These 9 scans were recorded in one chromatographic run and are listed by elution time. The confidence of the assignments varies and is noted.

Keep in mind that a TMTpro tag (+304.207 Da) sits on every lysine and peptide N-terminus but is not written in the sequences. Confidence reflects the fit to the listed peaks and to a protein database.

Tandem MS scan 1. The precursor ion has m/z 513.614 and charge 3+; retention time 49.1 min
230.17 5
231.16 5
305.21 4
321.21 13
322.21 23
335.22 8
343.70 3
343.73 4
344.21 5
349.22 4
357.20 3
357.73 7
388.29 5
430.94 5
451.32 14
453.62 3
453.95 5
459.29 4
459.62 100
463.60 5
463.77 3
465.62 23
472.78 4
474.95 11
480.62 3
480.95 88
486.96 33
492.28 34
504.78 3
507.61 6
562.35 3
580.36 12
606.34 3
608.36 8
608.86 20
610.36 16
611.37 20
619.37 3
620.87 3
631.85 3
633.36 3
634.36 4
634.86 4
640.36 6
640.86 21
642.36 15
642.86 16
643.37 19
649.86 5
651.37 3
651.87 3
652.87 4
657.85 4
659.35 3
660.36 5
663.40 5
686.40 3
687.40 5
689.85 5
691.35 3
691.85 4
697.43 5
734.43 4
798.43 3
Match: RLS[Phospho]AM[Oxidation]EK
Match probability: 0.75
Also possible: none
Annotated peaks: 480.95: prec-H3PO4³⁺, 492.28: prec-CH4SO³⁺, 322.21: b3-H3PO4²⁺, 451.32: y1, 580.36: y2, 357.73: b4-H3PO4²⁺, 507.61: prec-H2O³⁺, 231.16: b1²⁺, 663.40: y3-CH4SO, 305.21: tag ion, 734.43: y4-CH4SO, 562.35: y2-H2O, 798.43: y4

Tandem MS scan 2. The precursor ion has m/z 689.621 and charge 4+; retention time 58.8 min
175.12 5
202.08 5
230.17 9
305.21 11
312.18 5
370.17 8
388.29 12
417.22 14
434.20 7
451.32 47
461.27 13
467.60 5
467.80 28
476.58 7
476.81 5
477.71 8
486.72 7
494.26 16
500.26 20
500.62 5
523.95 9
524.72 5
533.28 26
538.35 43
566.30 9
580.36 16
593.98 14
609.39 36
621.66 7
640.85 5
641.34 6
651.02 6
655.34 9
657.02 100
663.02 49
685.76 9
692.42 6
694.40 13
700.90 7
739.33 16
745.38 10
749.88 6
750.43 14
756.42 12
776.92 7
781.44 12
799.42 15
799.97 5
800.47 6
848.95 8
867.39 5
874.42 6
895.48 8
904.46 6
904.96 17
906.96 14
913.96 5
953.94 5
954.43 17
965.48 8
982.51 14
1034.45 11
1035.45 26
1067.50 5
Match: KSNNHAS[Phospho]AVVTTTM[Oxidation]ASK
Match probability: 0.60
Also possible: KS[Phospho]NNHASAVVTTTM[Oxidation]ASK 0.25
Too few site-determining ions to place the modification firmly.
Annotated peaks, taking the likeliest candidate: 451.32: y1, 538.35: y2, 609.39: y3, 533.28: b9³⁺, 500.26: b8³⁺, 799.42: b9²⁺, 750.43: b9-H3PO4²⁺, 756.42: y4, 305.21: tag ion, 566.30: b10³⁺, 848.95: b10²⁺, 700.90: b8-H3PO4²⁺, 476.58: b7³⁺, 800.47: b10-H3PO4²⁺ 13C, 692.42: y4-CH4SO, 749.88: b8²⁺, 799.97: b10-H3PO4²⁺

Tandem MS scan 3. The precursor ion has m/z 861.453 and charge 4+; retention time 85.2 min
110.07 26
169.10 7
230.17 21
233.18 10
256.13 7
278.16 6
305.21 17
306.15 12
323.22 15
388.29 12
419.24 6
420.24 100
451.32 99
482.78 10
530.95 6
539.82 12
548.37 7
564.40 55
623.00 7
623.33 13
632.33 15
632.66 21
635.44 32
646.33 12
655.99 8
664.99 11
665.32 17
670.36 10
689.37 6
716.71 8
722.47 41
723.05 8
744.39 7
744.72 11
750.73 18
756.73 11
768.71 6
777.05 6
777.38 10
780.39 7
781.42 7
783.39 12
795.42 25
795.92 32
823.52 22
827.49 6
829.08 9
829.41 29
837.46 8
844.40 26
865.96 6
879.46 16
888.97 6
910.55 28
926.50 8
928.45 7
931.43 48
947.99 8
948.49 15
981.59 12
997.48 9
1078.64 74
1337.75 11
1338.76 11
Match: DPESES[Phospho]PKEPAHIGTTPASTSALK
Match probability: 0.55
Also possible: DPES[Phospho]ESPKEPAHIGTTPASTSALK 0.40
Too few site-determining ions to place the modification firmly.
Annotated peaks, taking the likeliest candidate: 420.24: b1, 451.32: y1, 1078.64: y8, 564.40: y2, 931.43: b6-H3PO4, 722.47: y4, 635.44: y3, 795.92: b9-H3PO4²⁺ 13C, 910.55: y6, 110.07: imm(H), 844.40: b9²⁺, 795.42: b9-H3PO4²⁺, 823.52: y5, 305.21: tag ion, 665.32: b12³⁺ 13C, 879.46: b11-H3PO4²⁺, 948.49: b12-H3PO4²⁺ 13C, 646.33: b3, 981.59: y7, 306.15: internal-PAH, 539.82: y8²⁺, 664.99: b12³⁺, 1338.76: y11 13C, 1337.75: y11, 482.78: y7-NH3²⁺, 947.99: b12-H3PO4²⁺, 256.13: internal-PAS, 169.10: internal-PA, 928.45: b11²⁺, 419.24: internal-PAHI, 827.49: internal-PKEPA

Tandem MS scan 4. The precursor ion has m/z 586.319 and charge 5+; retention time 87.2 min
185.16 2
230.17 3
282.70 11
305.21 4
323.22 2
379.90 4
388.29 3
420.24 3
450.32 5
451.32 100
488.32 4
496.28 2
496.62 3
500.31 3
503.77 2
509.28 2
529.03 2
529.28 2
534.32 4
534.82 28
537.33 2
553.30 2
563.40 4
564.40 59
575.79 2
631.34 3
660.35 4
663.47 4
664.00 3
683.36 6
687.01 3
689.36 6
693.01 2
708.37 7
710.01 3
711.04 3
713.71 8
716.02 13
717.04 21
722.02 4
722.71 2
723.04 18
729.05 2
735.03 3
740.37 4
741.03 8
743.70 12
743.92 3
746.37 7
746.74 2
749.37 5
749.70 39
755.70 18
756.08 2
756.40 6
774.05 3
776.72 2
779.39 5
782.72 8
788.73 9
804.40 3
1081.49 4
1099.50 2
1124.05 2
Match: DKFS[Phospho]PTQDRPESSTVLK
Match probability: 0.98
Also possible: none
Annotated peaks: 451.32: y1, 564.40: y2, 534.82: b4-H3PO4²⁺, 755.70: b14³⁺, 282.70: y2²⁺, 788.73: b15³⁺, 305.21: tag ion, 534.32: y7²⁺, 722.02: b13³⁺, 663.47: y3, 420.24: b1, 500.31: b3²⁺, 804.40: b8²⁺, 664.00: b11³⁺, 693.01: b12³⁺, 1124.05: b14-H2O²⁺

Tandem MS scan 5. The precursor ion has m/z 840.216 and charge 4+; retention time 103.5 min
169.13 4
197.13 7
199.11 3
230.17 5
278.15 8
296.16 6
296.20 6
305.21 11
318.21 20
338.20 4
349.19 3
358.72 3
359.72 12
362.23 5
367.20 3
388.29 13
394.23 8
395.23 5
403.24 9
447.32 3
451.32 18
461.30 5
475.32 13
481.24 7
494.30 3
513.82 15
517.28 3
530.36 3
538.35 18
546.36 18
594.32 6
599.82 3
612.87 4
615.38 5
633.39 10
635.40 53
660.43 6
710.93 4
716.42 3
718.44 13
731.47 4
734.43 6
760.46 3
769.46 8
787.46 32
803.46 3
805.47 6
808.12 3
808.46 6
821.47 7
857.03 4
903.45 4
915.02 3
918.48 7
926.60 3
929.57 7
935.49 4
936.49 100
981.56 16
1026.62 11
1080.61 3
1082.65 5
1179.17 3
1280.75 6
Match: GIASTSDPPTANIKPTPVVST[Phospho]PSK
Match probability: 0.98
Also possible: none
Annotated peaks: 936.49: b7, 635.40: y3, 318.21: y3²⁺, 538.35: y2, 546.36: b3, 451.32: y1, 981.56: b14²⁺, 718.44: y4-H3PO4, 475.32: b2, 359.72: y4-H3PO4²⁺, 305.21: tag ion, 633.39: b4, 403.24: y5-H3PO4²⁺, 278.15: internal-PPT-H2O, 197.13: internal-PV, 918.48: b7-H2O, 481.24: internal-PPTAN, 929.57: internal-PTANIK, 821.47: b6, 660.43: internal-NIK, 805.47: y5-H3PO4, 296.20: internal-PVV, 734.43: b5, 296.16: internal-PPT, 808.46: y17³⁺ 13C, 594.32: internal-PPTANI, 362.23: b1, 615.38: b4-H2O, 395.23: internal-PTPV, 169.13: internal-PV-CO, 903.45: y5, 731.47: internal-ANIK, 494.30: internal-PTPVV, 716.42: b5-H2O, 447.32: a2, 808.12: y17³⁺, 803.46: b6-H2O, 530.36: internal-KP, 199.11: internal-PT, 1080.61: b16²⁺, 915.02: y11²⁺, 599.82: y8²⁺, 367.20: internal-PPTA

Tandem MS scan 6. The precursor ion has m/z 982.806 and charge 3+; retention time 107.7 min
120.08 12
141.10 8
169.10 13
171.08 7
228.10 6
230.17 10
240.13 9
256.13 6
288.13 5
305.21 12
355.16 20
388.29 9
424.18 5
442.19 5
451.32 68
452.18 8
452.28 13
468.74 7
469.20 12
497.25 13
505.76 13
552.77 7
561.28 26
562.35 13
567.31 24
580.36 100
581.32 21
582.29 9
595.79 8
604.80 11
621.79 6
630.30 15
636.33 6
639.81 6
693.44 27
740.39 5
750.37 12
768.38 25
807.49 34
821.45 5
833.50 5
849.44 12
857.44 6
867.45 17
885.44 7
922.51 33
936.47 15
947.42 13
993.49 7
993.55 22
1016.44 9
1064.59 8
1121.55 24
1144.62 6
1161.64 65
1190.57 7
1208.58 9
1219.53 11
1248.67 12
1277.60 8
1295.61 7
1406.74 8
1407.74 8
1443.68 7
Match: FDS[Phospho]NVSGQSSFGTSPAADNIEK
Match probability: 0.75
Also possible: FDSNVS[Phospho]GQSSFGTSPAADNIEK 0.20
Too few site-determining ions to place the modification firmly.
Annotated peaks, taking the likeliest candidate: 580.36: y2, 451.32: y1, 1161.64: y8, 807.49: y4, 922.51: y5, 693.44: y3, 567.31: b2, 1121.55: b8-H3PO4, 993.55: y6, 581.32: y8²⁺, 355.16: internal-PAAD, 936.47: b6-H3PO4, 169.10: internal-PA, 947.42: b5, 562.35: y2-H2O, 452.28: b1, 305.21: tag ion, 120.08: imm(F), 750.37: b4-H3PO4, 469.20: internal-PAADN, 849.44: b5-H3PO4, 1248.67: y9, 1219.53: b8, 1208.58: b9-H3PO4, 582.29: internal-PAADNI, 240.13: internal-PAA, 1016.44: b6-H2O, 1407.74: y11 13C, 1406.74: y11, 141.10: internal-PA-CO, 1064.59: y7, 993.49: b7-H3PO4, 1295.61: b10-H3PO4, 1144.62: y8-NH3, 256.13: internal-SPA, 636.33: b3-H3PO4

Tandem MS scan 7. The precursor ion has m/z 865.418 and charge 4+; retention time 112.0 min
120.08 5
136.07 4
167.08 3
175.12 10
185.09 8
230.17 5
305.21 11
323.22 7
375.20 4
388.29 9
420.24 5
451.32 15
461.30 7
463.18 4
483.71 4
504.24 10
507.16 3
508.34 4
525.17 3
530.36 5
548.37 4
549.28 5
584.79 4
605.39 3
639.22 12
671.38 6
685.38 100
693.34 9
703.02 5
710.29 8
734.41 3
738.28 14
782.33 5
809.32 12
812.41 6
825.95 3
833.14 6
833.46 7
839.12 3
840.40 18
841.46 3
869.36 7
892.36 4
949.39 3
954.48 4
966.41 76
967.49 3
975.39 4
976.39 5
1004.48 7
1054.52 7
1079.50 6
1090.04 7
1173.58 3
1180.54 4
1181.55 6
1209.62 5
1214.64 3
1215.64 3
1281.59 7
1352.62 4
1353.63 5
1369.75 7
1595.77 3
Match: DESGFPKPPSY[Phospho]NVATTLPSYDEAER
Match probability: 0.90
Also possible: DESGFPKPPS[Phospho]YNVATTLPSYDEAER 0.10
Too few site-determining ions to place the modification firmly.
Annotated peaks, taking the likeliest candidate: 685.38: b7²⁺, 966.41: y8, 840.40: b5, 738.28: internal-PPSY[Phospho]NV, 639.22: internal-PPSY[Phospho]N, 305.21: tag ion, 504.24: y4, 175.12: y1, 693.34: b4, 185.09: internal-PS, 1054.52: internal-PKPPSY[Phospho], 1281.59: y11, 1004.48: b12²⁺, 869.36: y7, 1369.75: b7, 812.41: a5, 1079.50: y9, 530.36: internal-PK, 120.08: imm(F), 782.33: y6, 1353.63: y12 13C, 420.24: b1, 549.28: b2, 463.18: internal-PSYD, 483.71: y8²⁺, 375.20: y3, 1352.62: y12, 136.07: imm(Y), 1180.54: y10, 167.08: internal-PS-H2O, 825.95: b10²⁺, 949.39: y8-NH3, 525.17: internal-PPSY[Phospho]

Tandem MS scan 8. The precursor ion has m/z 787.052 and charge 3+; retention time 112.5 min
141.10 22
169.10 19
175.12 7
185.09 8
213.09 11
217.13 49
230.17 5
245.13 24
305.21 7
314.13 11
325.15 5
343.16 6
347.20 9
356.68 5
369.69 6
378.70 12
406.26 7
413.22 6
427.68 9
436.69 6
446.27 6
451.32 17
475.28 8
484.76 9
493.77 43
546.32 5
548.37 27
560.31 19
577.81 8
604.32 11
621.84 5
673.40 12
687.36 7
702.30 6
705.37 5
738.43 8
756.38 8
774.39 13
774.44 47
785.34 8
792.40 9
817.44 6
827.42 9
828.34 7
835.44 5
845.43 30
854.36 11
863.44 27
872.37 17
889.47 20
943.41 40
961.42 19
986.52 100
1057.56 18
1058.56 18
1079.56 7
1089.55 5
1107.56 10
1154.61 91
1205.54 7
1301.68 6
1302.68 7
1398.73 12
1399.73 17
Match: TS[Phospho]ETSAPFPAPDTINVATR
Match probability: 0.95
Also possible: none
Annotated peaks: 986.52: y9, 1154.61: y11, 217.13: internal-PF-CO, 774.44: y7, 493.77: y9²⁺, 943.41: b6-H2O, 863.44: b6-H3PO4, 245.13: internal-PF, 141.10: internal-AP-CO, 889.47: y8, 169.10: internal-AP, 560.31: y5, 961.42: b6, 1058.56: y10 13C, 1057.56: y10, 1399.73: y13 13C, 872.37: b5-H2O, 1398.73: y13, 673.40: y6, 314.13: internal-PDT, 213.09: internal-PD, 604.32: b3-H3PO4, 1107.56: b8-H3PO4, 484.76: y9-H2O²⁺, 792.40: b5-H3PO4, 347.20: y3, 475.28: b2-H3PO4, 785.34: b4-H2O, 577.81: y11²⁺, 185.09: internal-PD-CO, 1302.68: y12 13C, 175.12: y1, 406.26: b1, 1205.54: b8, 305.21: tag ion, 446.27: y4, 1301.68: y12, 702.30: b3, 413.22: internal-APFP, 705.37: b4-H3PO4

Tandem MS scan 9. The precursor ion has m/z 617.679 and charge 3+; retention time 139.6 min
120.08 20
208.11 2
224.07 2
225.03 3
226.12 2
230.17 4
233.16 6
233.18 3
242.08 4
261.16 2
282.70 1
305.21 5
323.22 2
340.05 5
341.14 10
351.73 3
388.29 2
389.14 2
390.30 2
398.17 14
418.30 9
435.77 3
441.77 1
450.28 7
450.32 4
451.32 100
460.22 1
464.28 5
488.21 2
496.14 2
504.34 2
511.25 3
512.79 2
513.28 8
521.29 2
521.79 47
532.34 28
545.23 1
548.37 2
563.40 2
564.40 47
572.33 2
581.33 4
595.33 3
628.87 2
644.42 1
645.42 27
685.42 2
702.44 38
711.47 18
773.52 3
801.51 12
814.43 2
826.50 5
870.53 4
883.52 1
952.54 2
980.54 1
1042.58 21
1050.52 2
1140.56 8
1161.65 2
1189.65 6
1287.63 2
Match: LNLGVS[Phospho]GDFIK
Match probability: 0.99
Also possible: none
Annotated peaks: 451.32: y1, 564.40: y2, 702.44: b4, 532.34: b2, 645.42: b3, 1042.58: b8-H3PO4, 120.08: imm(F), 711.47: y3, 801.51: b5, 418.30: b1, 1140.56: b8, 233.16: internal-FI-CO, 1189.65: b9-H3PO4, 826.50: y4, 305.21: tag ion, 340.05: internal-S[Phospho]GD, 870.53: b6-H3PO4, 773.52: a5, 225.03: internal-S[Phospho]G, 952.54: y6-H3PO4, 685.42: b4-NH3, 1287.63: b9, 390.30: a1, 1050.52: y6, 261.16: internal-FI, 504.34: a2, 883.52: y5, 282.70: y2²⁺

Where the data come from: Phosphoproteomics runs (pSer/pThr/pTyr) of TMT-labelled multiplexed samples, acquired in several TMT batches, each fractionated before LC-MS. Peptides were produced with trypsin as the protease. The method of fragmentation was HCD.